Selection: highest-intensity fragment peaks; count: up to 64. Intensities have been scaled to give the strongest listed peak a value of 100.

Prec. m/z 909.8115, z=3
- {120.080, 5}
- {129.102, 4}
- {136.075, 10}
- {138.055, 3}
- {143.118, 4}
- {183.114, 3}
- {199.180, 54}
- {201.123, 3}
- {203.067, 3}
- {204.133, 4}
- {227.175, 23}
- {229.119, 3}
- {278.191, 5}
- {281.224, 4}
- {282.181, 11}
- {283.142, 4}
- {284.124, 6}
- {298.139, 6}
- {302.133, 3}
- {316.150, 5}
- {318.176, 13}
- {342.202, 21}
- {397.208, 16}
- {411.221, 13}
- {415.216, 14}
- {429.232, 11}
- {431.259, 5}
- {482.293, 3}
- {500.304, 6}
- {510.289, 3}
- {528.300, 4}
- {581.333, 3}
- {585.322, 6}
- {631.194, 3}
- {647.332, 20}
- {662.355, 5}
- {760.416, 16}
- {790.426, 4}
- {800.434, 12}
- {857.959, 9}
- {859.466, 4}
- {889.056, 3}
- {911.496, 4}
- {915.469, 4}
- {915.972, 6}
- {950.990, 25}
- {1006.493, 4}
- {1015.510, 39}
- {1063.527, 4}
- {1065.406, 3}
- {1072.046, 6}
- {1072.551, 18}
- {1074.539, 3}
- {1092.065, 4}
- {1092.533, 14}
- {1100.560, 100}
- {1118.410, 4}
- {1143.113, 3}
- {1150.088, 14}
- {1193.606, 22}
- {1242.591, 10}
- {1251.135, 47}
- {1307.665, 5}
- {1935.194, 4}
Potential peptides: {"ILDSVGIEADDDRLNKVISELNGKN": "near certain"}
Explained intensity: 73%
Bonds covered: 13 of 24
From protein: Large ribosomal subunit protein P2 (RPLP2, P05387)
Residues: 26-50
Taxon: Homo sapiens
Residues the ladder does not order: D12-E20, L21-N22, G23-N25
Ion assignments: 183.114 [internal IS-H2O] | 199.180 [a2] | 201.123 [internal IS] | 203.067 [internal DS] | 227.175 [b2] | 229.119 [internal LD] | 284.124 [internal DSV-H2O] | 298.139 [internal LDS-H2O] | 302.133 [internal DSV] | 316.150 [internal LDS] | 318.176 [y3] | 342.202 [b3] | 411.221 [b4-H2O] | 415.216 [internal LDSV] | 429.232 [b4] | 500.304 [a5] | 510.289 [b5-H2O] | 528.300 [b5] | 585.322 [b6] | 800.434 [y14++] | 857.959 [y15++] | 915.469 [y16++] | 915.972 [y16++ 13C] | 950.990 [y17++] | 1006.493 [y18-H2O++] | 1015.510 [y18++] | 1063.527 [y19-NH3++] | 1072.046 [y19++] | 1092.065 [b20++] | 1100.560 [y20++] | 1150.088 [y21++] | 1193.606 [y22++] | 1242.591 [y23-NH3++] | 1251.135 [y23++] | 1307.665 [y24++]

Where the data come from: The sample analysed here came from Homo sapiens. Conditions of this sample: extract: diGly (K-epsilon-GG) ubiquitin remnant enrichment; method: triplex SILAC (light/medium/heavy), basic reversed-phase fractionation, Q Exactive; silac mix: light lenalidomide 1 uM, medium lenalidomide 0.1 uM, heavy DMSO; fraction: 7. Fragmentation was carried out by HCD.